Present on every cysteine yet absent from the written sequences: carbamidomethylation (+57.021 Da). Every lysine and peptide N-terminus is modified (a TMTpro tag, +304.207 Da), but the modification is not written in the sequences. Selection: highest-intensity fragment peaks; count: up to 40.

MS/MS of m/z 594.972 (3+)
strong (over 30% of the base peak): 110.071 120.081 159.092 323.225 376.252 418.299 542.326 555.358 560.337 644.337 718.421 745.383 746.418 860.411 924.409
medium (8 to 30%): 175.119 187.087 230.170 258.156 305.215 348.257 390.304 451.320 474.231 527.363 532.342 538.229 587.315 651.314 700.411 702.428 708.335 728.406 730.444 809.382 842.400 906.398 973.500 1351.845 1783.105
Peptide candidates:
  APSWIDTGLSEM[+15.9949]R	99%
Modified residues: oxidation on M12 | Molecular formula: C71[13C]7H124N18[15N]2O25S | Theoretical neutral mass: 1781.8943 Da | Matched intensity: 70% | Backbone bonds with an ion: 9 of 12 | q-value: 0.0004 | Protein match: Alpha-crystallin B chain (Cryab, P23928) | Species: Rattus norvegicus | Observed mass: 1781.894 Da
Assigned peaks:
y1 175.119
y4 538.229
y5 651.314
y6 708.335
y7 809.382
y8 924.409
b1 376.252
b3 560.337
b4 746.418
y2-CH4SO 258.156
y4-CH4SO 474.231
y5-CH4SO 587.315
y6-CH4SO 644.337
y7-CH4SO 745.383
y8-CH4SO 860.411
y8-H2O 906.398
y9-CH4SO 973.500
b3-H2O 542.326
b4-H2O 728.406
a1 348.257
a3 532.342
a4 718.421
immonium W 159.092
cleaved tag 305.215

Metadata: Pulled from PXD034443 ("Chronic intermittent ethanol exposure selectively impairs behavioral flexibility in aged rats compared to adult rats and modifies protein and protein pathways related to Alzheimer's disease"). Origin (species): Rattus norvegicus. The sample: material: hippocampus; time: aged (70 weeks old at start); tmt mix: ethanol gavage and water gavage rats; fraction: 2. Digestion: trypsin. Measured on Q Exactive HF.